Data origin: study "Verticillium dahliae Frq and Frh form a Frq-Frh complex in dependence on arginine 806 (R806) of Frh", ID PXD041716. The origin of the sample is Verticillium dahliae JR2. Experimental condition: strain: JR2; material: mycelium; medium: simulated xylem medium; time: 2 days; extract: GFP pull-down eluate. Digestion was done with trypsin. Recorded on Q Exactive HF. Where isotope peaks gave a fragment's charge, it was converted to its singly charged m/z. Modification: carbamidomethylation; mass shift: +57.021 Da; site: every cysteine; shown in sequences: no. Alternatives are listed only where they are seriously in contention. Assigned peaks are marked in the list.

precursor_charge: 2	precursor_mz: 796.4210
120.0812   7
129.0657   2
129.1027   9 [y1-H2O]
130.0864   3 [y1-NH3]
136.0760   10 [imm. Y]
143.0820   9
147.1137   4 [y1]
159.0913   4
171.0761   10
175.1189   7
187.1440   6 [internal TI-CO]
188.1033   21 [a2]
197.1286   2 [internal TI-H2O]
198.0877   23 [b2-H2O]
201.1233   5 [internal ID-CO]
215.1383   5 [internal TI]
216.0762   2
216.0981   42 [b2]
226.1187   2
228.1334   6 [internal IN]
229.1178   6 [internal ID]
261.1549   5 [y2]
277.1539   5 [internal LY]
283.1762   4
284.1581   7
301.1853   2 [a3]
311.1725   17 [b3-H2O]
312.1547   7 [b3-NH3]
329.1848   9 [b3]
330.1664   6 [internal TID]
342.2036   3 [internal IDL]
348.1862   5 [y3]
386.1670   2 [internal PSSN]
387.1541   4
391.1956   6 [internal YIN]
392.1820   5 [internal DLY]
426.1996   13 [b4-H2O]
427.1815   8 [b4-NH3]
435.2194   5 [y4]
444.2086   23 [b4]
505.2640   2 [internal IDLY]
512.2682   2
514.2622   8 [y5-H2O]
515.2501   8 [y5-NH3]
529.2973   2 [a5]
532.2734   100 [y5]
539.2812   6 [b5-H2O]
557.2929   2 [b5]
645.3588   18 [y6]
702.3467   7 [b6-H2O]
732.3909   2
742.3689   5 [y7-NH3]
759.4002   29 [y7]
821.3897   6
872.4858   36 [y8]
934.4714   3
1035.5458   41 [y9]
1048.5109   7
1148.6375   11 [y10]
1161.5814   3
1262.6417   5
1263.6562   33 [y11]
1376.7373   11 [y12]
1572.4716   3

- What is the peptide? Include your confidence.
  {"NTIDLYINLPSSNK": "near certain, 99%"}